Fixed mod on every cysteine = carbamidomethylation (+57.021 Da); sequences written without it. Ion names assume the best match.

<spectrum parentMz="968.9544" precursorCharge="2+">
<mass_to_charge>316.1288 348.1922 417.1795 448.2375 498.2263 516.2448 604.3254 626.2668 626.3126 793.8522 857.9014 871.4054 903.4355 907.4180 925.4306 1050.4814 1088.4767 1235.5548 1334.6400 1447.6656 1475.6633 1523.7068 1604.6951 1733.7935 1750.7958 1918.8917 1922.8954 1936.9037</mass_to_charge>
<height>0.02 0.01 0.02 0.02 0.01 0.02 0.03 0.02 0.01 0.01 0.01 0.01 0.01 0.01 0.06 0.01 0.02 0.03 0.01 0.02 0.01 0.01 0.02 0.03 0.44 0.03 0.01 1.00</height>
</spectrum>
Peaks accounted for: y4 448.2375; y6 604.3254; y9 925.4306; y10 1088.4767; y11 1235.5548; y12 1334.6400; y16 1750.7958; y9-H2O 907.4180; y16-NH3 1733.7935; p 1936.9037; internal-TVF 348.1922; internal-PMST 417.1795; internal-PMSTV 516.2448
Leading candidate: SVPMSTVFYPSDGVATEK + a sodium ion in place of a proton (+21.982 Da) (site open) (confidence 0.40)
Neutral mass: 1935.894 Da

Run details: This sample is of Mus musculus origin. Sample conditions: material: sperm from caudal epididymis; time: 8 weeks old; multiplexed genotypes: Tmem232 knockout and wild type. Enzymatic digestion was performed using trypsin. Data acquired on timsTOF Pro. Note that fragments of known charge are reported as if singly charged.